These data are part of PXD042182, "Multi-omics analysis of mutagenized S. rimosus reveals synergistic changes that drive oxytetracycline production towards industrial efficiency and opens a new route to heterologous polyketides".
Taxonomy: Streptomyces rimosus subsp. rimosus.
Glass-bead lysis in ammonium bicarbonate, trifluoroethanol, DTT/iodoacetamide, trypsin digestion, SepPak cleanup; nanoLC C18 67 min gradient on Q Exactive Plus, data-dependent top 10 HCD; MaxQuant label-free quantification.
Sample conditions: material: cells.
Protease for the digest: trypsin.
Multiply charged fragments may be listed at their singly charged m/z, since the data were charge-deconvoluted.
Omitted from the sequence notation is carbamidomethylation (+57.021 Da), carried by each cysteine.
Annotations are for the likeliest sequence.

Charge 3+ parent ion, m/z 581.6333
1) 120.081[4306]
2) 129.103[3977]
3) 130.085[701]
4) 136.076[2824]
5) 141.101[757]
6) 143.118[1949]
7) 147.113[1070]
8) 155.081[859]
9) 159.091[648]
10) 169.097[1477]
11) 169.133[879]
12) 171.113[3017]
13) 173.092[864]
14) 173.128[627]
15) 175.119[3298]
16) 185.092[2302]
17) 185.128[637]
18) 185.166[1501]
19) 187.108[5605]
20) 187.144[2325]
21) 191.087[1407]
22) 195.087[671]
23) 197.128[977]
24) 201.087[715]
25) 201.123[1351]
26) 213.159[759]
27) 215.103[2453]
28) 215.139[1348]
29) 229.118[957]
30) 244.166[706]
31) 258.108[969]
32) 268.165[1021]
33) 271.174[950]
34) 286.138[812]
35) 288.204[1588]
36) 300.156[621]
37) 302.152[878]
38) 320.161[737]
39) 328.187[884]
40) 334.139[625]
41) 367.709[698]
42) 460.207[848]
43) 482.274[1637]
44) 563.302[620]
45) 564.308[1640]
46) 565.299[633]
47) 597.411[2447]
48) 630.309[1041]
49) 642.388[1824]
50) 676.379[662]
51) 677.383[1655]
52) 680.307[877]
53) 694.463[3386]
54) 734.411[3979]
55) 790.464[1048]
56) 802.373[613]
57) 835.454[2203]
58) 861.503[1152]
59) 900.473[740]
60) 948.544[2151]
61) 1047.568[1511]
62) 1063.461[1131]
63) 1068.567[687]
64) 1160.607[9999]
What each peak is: y1 +K at 147.113, y6 at 642.388, y8 +EE at 900.473, y10 +PA at 1068.567, b2 +VA at 171.113, y1-H2O at 129.103, y1-NH3 at 130.085, a2 at 143.118, imm. F at 120.081
ID: VAFDIEPAEEPELGVK, probability 0.90
PTMs: none; Formula: C79H123N17O27; Monoisotopic mass: 1741.8774 Da; Error: +0.4 ppm; Explained intensity: 18%; Cleavages seen: 5 of 15; Taxon: Streptomyces rimosus; Stretches of unproven order: V1-A2, F3-E6, P7-A8, P11-V15